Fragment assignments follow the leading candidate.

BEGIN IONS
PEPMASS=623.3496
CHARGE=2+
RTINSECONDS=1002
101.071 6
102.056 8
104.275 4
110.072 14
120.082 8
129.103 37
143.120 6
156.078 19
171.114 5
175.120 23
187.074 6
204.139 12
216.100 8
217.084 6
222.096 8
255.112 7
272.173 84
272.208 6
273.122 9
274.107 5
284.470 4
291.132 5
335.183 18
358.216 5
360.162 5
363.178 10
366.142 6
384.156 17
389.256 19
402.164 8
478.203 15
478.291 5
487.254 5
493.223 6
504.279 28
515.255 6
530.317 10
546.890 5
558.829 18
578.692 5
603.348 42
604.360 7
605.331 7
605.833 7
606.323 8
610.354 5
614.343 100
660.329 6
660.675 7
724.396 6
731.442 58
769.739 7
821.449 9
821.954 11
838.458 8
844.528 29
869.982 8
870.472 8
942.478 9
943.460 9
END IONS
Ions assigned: 175.120 = y1+ +R | 389.256 = y3+ +LT | 504.279 = y4+ +D | 603.348 = y5+ +V | 731.442 = y6+ +K | 844.528 = y7+ +L | 530.317 = y9++ +SQ | 558.829 = y10++ +G | 187.074 = b2+ +EG | 274.107 = b3+ +S | 402.164 = b4+ +Q | 515.255 = b5+ +L | 487.254 = y4-NH3+ | 478.291 = y8-NH3++ | 384.156 = b4-H2O+ | 724.396 = b7-H2O+ | 102.056 = a1+ | 614.343 = parent-H2O++ | 216.100 = internal SQ | 255.112 = internal GSQ-H2O | 273.122 = internal GSQ | 101.071 = imm Q
Best candidate: EGSQLKVDLTR (99%)
PTMs: none
Formula: C52H92N16O19
Intensity explained: 51%
Backbone bonds with an ion: 9 of 10
Protein match: TIGR00255 family protein (SAMN02745219_00478, A0A1M6BQM2)
Protein positions: 151-161
Observed mass: 1244.685 Da
Termini: one end was not made by the enzyme
Stretches of unproven order: L9-T10

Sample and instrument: The origin of the sample is Desulfofundulus sp. TPOSR. Recorded for this sample: strain: TPOSR (DSM 110707); genome: GCF_011393055.1; material: cells; treatment: methanol (20 mM) as electron donor; time: mid-exponential phase. Protease for the digest: trypsin. Acquisition: HCD on Orbitrap Exploris 480.